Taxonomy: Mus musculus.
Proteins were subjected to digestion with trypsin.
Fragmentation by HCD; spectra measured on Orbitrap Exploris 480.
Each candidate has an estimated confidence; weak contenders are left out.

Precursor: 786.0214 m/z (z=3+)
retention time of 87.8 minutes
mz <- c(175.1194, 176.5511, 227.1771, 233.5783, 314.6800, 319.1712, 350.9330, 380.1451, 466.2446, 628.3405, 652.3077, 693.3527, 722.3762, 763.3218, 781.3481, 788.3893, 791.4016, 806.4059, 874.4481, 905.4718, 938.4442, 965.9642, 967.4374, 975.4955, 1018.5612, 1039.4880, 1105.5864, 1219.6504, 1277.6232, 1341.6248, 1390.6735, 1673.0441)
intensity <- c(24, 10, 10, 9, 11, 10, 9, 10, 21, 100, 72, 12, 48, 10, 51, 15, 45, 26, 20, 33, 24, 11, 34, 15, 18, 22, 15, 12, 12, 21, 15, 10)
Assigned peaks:
y1 175.12
y3 319.17
y4 466.24
y6 652.31
y7 781.35
y8 967.44
b2 227.18
b8-NH3 938.44
Sequences that fit: {"ILNKENQDDDGFWEGEFSGR": "high"}
Chemical formula: C102H146N28O37
Calculated mass: 2355.0404 Da
Precursor error: +0.8 ppm
Explained intensity: 33%
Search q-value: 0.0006
Organism: Mus musculus